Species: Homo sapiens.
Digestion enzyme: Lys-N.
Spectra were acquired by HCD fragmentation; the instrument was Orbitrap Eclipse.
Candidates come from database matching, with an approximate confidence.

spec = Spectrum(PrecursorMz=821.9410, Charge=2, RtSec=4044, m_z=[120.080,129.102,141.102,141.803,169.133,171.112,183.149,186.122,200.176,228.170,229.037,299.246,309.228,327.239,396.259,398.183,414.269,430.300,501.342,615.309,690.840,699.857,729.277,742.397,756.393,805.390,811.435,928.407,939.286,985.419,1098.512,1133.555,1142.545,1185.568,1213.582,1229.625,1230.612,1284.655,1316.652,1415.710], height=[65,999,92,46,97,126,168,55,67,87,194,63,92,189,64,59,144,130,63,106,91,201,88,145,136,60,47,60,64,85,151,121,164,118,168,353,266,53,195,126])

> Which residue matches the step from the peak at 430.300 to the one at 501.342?
The step is 71.042; alanine (A) has residue mass 71.037 and matches it.

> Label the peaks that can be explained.
430.30 y(4), 501.34 y(5) +A, 1229.63 y(11), 615.31 y(11)^2, 1316.65 y(12) +S, 1415.71 y(13) +V, 228.17 b(2) +KV, 327.24 b(3) +V, 414.27 b(4) +S, 811.44 b(7) +PWN, 1142.55 b(10) +SED, 1213.58 b(11) +A, 699.86 b(13)^2 +KG, 756.39 b(14)^2 +L, 309.23 b(3)-18, 396.26 b(4)-18, 690.84 b(13)-18^2, 200.18 a(2), 299.25 a(3), 171.11 internal GL, 186.12 internal KG, 398.18 internal PWN, 729.28 internal PWNSED

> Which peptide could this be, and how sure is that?
KVVSPWNSEDAKGLI (0.99)